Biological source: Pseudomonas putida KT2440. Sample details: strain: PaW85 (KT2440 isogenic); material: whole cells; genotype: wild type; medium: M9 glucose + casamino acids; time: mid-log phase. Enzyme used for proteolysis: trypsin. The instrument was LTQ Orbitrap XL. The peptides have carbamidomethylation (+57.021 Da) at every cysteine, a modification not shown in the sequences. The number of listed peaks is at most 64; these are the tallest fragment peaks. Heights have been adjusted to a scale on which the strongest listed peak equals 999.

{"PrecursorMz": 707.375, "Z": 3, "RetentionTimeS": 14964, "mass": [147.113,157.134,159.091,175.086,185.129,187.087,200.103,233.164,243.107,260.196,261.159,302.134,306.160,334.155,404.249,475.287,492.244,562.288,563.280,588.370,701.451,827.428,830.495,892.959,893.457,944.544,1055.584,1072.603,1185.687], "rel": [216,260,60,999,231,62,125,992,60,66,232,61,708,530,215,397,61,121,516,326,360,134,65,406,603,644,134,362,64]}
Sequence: FISDVMNQLQNELLATGVK [more likely than not, 65%]; or FINDVM[Oxidation]AQLQNELLATGVK [less likely, 35%]
Observed mass: 2119.103 Da
Ion assignments for the leading candidate:
- y1, 147.113
- internal-LA-CO, 157.134
- internal-LA, 185.129
- a2, 233.164
- internal-NQ, 243.107
- b2, 261.159
- internal-SDV, 302.134
- y4, 404.249
- y5, 475.287
- b5, 562.288
- y6, 588.370
- y7, 701.451
- y8, 830.495
- y9, 944.544
- y10-NH3, 1055.584
- y10, 1072.603
- y11, 1185.687